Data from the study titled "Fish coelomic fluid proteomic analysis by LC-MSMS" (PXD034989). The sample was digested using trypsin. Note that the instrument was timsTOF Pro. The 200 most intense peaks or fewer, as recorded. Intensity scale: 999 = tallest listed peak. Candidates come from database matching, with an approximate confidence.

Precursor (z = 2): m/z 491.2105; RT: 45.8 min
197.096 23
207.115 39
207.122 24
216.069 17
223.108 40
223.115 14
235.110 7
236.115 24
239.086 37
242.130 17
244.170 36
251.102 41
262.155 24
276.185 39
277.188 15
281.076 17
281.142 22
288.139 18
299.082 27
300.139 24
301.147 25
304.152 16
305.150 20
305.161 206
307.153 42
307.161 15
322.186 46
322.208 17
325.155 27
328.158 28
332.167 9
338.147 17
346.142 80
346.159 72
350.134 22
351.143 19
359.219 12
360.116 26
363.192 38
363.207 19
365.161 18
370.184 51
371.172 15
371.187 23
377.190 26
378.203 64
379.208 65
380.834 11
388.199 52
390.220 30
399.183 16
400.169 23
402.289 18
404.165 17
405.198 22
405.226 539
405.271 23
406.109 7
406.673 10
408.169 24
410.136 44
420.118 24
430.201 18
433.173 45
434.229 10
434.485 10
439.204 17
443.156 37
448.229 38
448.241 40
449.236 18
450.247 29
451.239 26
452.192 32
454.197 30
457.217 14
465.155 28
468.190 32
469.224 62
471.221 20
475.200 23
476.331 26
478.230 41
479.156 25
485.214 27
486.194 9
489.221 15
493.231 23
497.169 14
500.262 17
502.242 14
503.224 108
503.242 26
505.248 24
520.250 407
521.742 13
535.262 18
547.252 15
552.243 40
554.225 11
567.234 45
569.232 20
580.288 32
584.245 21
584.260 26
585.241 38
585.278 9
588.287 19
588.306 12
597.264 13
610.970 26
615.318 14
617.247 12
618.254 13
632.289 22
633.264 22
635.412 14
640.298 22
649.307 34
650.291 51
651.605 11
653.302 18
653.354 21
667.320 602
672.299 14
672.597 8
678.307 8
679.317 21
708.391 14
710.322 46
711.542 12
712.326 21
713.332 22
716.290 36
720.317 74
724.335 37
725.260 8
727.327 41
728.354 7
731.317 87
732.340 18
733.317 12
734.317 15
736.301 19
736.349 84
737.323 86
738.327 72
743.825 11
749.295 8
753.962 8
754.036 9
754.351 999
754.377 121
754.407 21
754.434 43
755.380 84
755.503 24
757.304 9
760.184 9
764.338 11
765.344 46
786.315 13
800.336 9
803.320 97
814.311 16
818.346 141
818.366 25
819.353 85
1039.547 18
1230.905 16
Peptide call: YSFDM[Oxidation]FR
ID confidence: 90%
Close rivals: none
Share of listed intensity explained: 44%; Bonds covered: 5 of 6; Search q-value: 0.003; Order not fixed by the main ion series: F6-R7
Labelled peaks:
y2: 322.186
y3: 469.224
y4: 584.245
y5: 731.317
y6: 818.346
b2: 251.102
y2-NH3: 305.161
y3-CH4SO: 405.226
y3-NH3: 452.192
y4-CH4SO: 520.250
y5-CH4SO: 667.320
y6-CH4SO: 754.351
y6-H2O: 800.336
a2: 223.108
y6 isotope: 819.353